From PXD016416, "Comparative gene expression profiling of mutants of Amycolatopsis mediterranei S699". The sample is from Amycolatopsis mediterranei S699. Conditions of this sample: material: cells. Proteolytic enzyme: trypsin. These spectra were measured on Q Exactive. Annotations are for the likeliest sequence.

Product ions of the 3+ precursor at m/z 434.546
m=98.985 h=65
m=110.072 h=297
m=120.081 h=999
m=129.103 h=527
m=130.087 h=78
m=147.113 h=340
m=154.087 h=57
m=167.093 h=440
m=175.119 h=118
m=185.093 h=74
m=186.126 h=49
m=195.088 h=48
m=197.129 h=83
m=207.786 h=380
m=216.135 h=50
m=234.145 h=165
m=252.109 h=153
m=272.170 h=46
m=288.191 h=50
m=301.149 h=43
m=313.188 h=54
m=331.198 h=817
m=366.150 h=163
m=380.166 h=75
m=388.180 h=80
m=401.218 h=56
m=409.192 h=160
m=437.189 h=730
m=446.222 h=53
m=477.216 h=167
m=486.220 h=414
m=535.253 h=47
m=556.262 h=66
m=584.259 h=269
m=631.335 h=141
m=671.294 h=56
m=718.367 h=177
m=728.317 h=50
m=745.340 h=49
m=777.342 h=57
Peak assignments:
147.113 y1 +K
234.145 y2 +S
331.198 y3 +P
446.222 y4 +D
631.335 y6 +GK
718.367 y7 +S
252.109 b2 +H[Carbamidomethyl]G
366.150 b4 +GG
437.189 b5 +A
584.259 b6 +F
671.294 b7 +S
728.317 b8 +G
486.220 b10++ +KD
129.103 y1-H2O
130.087 y1-NH3
216.135 y2-H2O
313.188 y3-H2O
477.216 b10-H2O++
167.093 a1
409.192 a5
556.262 a6
185.093 internal PS
186.126 internal GK
301.149 internal GKD
388.180 internal SGKD
110.072 imm H
120.081 imm F
Call: H[Carbamidomethyl]GGGAFSGKDPSK
Estimated confidence: about even, 40%
Other candidates: [Carbamidomethyl]-HGGGAFSGKDPSK [less likely, 35%]